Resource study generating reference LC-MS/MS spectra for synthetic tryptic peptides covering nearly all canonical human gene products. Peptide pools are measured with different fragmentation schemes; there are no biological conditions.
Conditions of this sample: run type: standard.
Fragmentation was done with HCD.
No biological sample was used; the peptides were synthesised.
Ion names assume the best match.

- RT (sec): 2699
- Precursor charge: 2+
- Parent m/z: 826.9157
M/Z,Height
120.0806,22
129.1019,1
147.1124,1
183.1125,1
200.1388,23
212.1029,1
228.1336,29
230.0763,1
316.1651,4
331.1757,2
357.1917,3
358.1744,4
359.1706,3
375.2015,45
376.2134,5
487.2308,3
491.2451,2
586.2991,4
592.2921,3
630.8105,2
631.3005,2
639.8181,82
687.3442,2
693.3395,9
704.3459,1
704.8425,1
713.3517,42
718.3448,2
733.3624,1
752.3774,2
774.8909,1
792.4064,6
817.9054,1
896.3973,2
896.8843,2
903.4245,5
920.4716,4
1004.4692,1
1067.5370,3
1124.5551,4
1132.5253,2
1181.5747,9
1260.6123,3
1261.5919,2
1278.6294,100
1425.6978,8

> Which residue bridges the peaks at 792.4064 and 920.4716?
Delta = 128.0652; match: glutamine (Q) (residue mass 128.0586).

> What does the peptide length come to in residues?
Length: 15 residues.

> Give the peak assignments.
{"120.0806": "imm(F)", "129.1019": "y1-18", "147.1124": "y1", "200.1388": "a2", "212.1029": "int. PGG", "228.1336": "b2", "357.1917": "b3-18", "358.1744": "b3-17", "359.1706": "int. FPGG", "375.2015": "b3", "487.2308": "int. PGGFQ", "491.2451": "y4", "586.2991": "b6", "592.2921": "y5", "630.8105": "y12-18(2+)", "631.3005": "y12-17(2+)", "639.8181": "y12(2+)", "693.3395": "y6", "704.3459": "y13-18(2+)", "704.8425": "y13-17(2+)", "713.3517": "y13(2+)", "733.3624": "b7", "792.4064": "y7", "817.9054": "precursor-18(2+)", "920.4716": "y8", "1067.5370": "y9", "1124.5551": "y10", "1181.5747": "y11", "1261.5919": "y12-17", "1278.6294": "y12", "1425.6978": "y13"}

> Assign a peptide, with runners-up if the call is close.
NLFPGGFQVTTDTQK
P(correct): 0.99